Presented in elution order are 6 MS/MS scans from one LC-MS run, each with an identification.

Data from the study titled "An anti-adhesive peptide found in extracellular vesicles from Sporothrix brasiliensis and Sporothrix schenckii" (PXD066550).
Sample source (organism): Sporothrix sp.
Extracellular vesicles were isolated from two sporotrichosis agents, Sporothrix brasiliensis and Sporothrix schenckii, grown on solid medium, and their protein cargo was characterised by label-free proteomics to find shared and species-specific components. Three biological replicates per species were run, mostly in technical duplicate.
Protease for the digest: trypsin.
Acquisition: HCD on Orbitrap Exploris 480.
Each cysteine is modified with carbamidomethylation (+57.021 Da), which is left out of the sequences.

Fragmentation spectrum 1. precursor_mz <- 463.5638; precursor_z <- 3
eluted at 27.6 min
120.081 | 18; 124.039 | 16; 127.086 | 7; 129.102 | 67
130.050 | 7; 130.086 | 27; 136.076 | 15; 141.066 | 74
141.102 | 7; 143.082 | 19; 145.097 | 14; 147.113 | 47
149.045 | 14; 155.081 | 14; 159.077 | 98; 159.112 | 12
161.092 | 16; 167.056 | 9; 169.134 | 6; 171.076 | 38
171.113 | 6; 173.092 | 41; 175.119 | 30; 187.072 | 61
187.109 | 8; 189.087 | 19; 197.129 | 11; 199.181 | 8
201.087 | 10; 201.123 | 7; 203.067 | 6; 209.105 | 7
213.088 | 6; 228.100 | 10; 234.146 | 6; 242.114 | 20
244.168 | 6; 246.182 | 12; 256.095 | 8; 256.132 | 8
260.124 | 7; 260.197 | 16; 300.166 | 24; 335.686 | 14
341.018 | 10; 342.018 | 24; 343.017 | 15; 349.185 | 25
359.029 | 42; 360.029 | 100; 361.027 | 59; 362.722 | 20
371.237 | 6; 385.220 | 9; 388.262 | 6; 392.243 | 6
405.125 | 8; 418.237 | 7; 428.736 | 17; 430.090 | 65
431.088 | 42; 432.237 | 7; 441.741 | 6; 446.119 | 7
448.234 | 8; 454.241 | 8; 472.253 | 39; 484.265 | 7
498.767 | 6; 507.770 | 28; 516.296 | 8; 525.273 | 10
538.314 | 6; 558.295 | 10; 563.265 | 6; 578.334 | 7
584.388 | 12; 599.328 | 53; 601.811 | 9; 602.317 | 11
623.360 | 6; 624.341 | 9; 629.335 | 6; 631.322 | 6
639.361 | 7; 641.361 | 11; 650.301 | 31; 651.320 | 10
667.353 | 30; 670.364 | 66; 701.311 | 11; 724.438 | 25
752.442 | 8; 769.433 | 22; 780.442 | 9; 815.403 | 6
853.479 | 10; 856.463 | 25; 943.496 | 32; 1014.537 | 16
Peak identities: a2 (159.077); y1 (175.119); b2 (187.072); internal-STA-H2O (242.114); b3-H2O (256.095); internal-STA (260.124); y5 2+ (300.166); y6 2+ (335.686); y3 (349.185); y7 2+ (385.220); y8 2+ (428.736); y9 2+ (472.253); y10-H2O 2+ (498.767); y10 2+ (507.770); y11 2+ (558.295); y5 (599.328); y12 2+ (601.811); y12 2+ 13C (602.317); y6 (670.364); b8-H2O (701.311); y7 (769.433); y8 (856.463); y9 (943.496); y10 (1014.537)
Matches:
1. GESTASSVAHLSSR: 0.99
Mods: none
Intensity explained: 33%

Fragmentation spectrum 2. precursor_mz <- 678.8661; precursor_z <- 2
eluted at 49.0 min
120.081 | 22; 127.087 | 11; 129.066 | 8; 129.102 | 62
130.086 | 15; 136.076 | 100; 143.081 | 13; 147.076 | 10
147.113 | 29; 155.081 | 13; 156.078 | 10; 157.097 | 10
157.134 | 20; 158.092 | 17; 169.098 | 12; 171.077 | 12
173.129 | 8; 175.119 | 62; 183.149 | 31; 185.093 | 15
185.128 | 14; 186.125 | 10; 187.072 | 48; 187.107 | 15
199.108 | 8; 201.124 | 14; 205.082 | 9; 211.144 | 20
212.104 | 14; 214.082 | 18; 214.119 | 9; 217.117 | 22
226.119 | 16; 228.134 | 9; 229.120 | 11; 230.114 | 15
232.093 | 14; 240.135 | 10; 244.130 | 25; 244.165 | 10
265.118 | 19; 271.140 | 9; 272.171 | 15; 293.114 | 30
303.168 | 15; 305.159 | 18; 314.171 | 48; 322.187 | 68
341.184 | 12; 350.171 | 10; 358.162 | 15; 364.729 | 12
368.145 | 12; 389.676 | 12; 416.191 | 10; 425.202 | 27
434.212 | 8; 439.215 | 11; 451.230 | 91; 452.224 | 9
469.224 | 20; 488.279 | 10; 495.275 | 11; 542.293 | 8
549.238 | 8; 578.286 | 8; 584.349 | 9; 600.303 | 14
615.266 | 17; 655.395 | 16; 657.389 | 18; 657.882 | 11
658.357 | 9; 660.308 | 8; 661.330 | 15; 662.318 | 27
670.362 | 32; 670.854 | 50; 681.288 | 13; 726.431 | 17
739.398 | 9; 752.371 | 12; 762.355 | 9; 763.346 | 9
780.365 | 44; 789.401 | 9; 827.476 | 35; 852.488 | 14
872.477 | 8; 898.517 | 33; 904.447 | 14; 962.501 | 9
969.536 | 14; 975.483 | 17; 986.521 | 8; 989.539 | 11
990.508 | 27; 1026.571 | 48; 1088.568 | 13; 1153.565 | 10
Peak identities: a2 (147.076); y1-NH3 (158.092); y1 (175.119); b3-H2O (214.082); b3 (232.093); y2 (272.171); y6 (584.349); y7 (655.395); parent-NH3 2+ (670.362); y8 (726.431); y9 (827.476); y10 (898.517); y11 (969.536); y12 (1026.571)
Matches:
1. SSGVGAATAAAAAVPR: 0.99
Mods: none
Intensity explained: 18%

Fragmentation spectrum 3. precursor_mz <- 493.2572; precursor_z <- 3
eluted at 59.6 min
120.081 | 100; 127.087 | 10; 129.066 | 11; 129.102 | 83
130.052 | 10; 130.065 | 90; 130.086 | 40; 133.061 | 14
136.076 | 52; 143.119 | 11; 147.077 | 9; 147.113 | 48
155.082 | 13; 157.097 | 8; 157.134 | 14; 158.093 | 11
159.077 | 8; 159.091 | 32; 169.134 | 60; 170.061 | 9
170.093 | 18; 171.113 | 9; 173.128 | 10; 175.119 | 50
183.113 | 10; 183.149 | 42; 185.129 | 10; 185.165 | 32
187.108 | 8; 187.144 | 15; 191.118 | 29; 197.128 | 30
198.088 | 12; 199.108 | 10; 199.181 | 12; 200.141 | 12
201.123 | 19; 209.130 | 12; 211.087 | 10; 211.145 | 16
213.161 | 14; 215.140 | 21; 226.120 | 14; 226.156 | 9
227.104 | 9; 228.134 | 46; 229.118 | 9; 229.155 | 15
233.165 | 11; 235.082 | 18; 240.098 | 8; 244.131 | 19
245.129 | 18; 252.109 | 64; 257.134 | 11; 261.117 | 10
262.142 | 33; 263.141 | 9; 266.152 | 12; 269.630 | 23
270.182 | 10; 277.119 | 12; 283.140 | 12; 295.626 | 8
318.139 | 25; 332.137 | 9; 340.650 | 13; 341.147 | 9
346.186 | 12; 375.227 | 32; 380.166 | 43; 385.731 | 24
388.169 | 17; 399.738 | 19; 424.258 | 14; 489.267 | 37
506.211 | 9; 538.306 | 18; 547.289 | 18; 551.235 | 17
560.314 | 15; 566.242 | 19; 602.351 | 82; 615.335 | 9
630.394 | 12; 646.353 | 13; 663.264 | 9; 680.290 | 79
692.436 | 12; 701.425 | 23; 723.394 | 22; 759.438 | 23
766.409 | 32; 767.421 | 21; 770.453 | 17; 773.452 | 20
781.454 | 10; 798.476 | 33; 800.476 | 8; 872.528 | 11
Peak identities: y1-H2O (129.102); y1-NH3 (130.086); y1 (147.113); immonium W (159.091); b2-NH3 (235.082); y2-H2O (244.131); b2 (252.109); y2 (262.142); b5-NH3 2+ (332.137); b5 2+ (340.650); y3 (375.227); b3 (380.166); y7 2+ (399.738); internal-NPVI (424.258); y4 (489.267); b4 (566.242); y5 (602.351); b5-NH3 (663.264); b5 (680.290); y6 (701.425); y7-NH3 (781.454); y7 (798.476)
Matches:
1. NHQWNPVINLDK: 0.99
Mods: none
Intensity explained: 35%

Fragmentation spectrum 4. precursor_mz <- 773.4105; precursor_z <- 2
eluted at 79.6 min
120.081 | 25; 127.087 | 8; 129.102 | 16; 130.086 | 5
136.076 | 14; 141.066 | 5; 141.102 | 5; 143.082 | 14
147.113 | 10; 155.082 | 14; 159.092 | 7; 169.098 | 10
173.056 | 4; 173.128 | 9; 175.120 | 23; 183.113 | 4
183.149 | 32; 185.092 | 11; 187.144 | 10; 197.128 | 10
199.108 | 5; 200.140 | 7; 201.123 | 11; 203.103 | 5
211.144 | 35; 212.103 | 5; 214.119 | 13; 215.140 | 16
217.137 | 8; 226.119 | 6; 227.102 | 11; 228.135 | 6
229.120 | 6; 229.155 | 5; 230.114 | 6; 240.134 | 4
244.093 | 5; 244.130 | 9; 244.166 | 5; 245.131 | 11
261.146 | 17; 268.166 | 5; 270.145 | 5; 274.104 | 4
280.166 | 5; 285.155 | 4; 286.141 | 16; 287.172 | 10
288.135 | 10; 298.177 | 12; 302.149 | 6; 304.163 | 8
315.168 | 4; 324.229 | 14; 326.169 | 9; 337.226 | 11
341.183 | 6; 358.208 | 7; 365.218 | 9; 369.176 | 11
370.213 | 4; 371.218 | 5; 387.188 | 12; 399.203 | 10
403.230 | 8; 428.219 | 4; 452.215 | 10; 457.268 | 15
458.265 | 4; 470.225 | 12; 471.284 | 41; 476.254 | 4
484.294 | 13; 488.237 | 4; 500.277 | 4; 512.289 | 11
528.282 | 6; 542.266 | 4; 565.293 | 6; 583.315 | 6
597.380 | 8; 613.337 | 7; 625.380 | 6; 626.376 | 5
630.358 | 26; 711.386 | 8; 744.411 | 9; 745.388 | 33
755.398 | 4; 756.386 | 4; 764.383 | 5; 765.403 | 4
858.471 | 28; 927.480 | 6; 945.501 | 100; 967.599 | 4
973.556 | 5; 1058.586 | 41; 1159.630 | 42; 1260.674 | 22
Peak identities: b2 (173.056); y1 (175.120); b3 (286.141); y2 (304.163); b4-H2O (369.176); b4 (387.188); y3 (403.230); b5-H2O (470.225); y4-H2O (484.294); b5 (488.237); b6-H2O (583.315); y5-NH3 (613.337); y5 (630.358); y6 (745.388); y7 (858.471); y8 (945.501); y9 (1058.586); y10 (1159.630); y11 (1260.674)
Matches:
1. GDLTTLSLDQVVER: 0.99
Mods: none
Intensity explained: 37%

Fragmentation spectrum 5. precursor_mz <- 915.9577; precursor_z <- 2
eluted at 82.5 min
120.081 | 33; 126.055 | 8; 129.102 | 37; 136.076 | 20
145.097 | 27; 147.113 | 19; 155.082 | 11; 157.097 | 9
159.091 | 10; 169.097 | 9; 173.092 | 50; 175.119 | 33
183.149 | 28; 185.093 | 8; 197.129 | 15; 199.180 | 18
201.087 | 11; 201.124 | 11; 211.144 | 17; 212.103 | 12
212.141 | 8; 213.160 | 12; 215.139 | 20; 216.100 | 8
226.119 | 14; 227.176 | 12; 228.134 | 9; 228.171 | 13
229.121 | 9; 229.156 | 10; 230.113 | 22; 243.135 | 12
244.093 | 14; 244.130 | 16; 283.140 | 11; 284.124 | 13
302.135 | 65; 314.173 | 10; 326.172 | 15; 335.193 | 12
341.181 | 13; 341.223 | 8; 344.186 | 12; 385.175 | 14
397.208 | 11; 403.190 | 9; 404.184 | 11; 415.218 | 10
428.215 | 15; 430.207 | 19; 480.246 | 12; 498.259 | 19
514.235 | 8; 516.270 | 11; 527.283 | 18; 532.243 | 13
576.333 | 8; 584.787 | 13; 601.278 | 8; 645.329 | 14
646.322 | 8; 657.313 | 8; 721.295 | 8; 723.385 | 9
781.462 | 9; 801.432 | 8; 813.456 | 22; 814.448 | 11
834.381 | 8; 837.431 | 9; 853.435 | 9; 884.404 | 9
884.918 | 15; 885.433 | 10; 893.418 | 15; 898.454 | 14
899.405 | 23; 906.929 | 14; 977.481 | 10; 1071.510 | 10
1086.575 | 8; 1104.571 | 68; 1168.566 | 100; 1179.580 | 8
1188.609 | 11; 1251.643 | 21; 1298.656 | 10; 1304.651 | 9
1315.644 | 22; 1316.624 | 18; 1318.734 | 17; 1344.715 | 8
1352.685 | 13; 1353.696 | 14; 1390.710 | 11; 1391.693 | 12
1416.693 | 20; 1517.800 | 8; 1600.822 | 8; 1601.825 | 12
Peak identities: immonium F (120.081); y1-H2O (129.102); a2 (145.097); y1 (147.113); b2-H2O (155.082); b2 (173.092); b3-H2O (284.124); b3 (302.135); internal-AEL (314.173); y3 (335.193); b4-H2O (397.208); b4 (415.218); b5-H2O (498.259); b5 (516.270); y5 (576.333); y10 2+ (584.787); b6-H2O (645.329); internal-PSNFM[Oxidation]Q (721.295); y6 (723.385); parent-H2O 2+ (906.929); y9 (1071.510); y10-CH4SO (1104.571); y10 (1168.566); y11-CH4SO (1251.643); y11 (1315.644); y12-CH4SO (1352.685); y12-CH4SO 13C (1353.696); y12 (1416.693)
Matches:
1. TAELTFPSNFM[Oxidation]QLSTK: 0.90
Mods: oxidation on M11
Intensity explained: 42%

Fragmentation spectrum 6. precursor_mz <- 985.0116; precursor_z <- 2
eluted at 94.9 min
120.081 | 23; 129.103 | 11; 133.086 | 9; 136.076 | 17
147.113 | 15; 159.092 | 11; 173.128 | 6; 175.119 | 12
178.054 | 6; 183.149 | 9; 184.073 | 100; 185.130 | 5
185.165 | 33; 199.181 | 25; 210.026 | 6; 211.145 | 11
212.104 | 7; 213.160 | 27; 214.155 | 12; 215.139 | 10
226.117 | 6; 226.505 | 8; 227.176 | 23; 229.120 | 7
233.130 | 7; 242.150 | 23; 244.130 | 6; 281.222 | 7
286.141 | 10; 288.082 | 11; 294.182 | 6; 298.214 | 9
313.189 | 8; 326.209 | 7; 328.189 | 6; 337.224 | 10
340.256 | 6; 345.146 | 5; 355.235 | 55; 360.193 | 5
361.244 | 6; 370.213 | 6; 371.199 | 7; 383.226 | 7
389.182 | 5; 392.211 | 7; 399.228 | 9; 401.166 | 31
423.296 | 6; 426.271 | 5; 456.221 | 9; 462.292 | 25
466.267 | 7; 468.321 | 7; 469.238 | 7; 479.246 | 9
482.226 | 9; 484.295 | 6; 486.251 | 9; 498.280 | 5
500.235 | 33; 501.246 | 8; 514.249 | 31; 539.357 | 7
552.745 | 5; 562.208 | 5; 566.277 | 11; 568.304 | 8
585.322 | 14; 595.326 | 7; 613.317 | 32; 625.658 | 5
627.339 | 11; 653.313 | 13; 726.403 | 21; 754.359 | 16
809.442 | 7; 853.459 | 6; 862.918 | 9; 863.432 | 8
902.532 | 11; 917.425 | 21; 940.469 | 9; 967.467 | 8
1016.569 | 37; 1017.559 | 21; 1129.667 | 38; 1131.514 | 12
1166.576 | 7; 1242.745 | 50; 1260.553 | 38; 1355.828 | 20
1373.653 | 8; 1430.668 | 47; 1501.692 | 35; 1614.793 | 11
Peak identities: y1-H2O (129.103); immonium Y (136.076); y1 (147.113); a2 (199.181); b2 (227.176); internal-LAG (242.150); internal-QLA (313.189); b3-H2O (337.224); b3 (355.235); y4 (392.211); internal-LQLA (426.271); b4 (468.321); y5 (479.246); y10-NH3 2+ (500.235); b5 (539.357); y6 (566.277); y7 (653.313); y8 (754.359); y17-H2O 2+ (862.918); y9 (917.425); y11 (1131.514); y12 (1260.553); y13 (1373.653); y14 (1430.668); y15 (1501.692); y16 (1614.793)
Matches:
1. LLQLAGIEDVYTSSSGSTK: 0.99
Mods: none
Intensity explained: 34%